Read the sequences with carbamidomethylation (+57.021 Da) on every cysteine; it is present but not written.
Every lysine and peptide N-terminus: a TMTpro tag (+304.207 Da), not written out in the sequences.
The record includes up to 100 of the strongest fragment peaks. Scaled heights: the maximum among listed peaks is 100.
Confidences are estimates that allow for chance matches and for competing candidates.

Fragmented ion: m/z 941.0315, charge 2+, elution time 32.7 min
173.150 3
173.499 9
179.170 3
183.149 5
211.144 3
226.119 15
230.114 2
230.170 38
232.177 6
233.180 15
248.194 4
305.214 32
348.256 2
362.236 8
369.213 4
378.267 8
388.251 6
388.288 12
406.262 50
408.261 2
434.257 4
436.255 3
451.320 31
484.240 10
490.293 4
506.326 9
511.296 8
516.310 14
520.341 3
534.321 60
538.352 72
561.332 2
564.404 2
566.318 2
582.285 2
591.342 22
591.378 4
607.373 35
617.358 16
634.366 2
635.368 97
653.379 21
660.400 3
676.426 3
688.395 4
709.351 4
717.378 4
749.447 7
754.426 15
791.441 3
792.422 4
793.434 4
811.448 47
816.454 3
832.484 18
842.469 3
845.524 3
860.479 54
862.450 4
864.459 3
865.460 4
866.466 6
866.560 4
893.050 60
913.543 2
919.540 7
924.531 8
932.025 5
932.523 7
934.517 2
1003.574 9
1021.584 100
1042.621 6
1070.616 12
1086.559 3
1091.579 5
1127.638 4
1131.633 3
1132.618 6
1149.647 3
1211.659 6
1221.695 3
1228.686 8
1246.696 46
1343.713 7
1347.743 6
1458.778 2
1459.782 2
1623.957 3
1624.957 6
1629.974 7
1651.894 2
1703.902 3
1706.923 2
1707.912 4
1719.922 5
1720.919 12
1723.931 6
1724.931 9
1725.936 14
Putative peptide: TQTPQPLGTDSK (confident)
Molecular formula: C69[13C]14H139N17[15N]4O27
Precursor error: -0.8 ppm
Bonds covered: 11 of 11
Residues the ladder does not order: none
Annotated peaks: 183.149 int. PL-28, 211.144 int. PL, 226.119 int. PQ, 230.114 int. QT, 305.214 cleaved tag, 369.213 int. PLGT, 378.267 a1, 406.262 b1, 436.255 int. PQPL, 451.320 y1, 484.240 int. PLGTD, 506.326 a2, 511.296 y7^2, 516.310 b2-18, 520.341 y2-18, 534.321 b2, 538.352 y2, 566.318 y8-18^2, 607.373 a3, 617.358 b3-18, 635.368 b3, 653.379 y3, 754.426 y4, 793.434 y5-18, 811.448 y5, 832.484 a5, 842.469 b5-18, 860.479 b5, 924.531 y6, 932.025 prec-18^2, 932.523 prec-17^2, 1003.574 y7-18, 1021.584 y7, 1042.621 a7, 1070.616 b7, 1127.638 b8, 1131.633 y8-18, 1132.618 y8-17, 1149.647 y8, 1211.659 b9-17, 1228.686 b9, 1246.696 y9, 1343.713 b10, 1347.743 y10, 1458.778 y11-17, 1459.782 y11-17 isotope

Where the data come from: Source organism: Rattus norvegicus. Conditions of this sample: material: whole brain. Proteolysis was carried out with trypsin. Spectra from Orbitrap Fusion, fragmentation method HCD.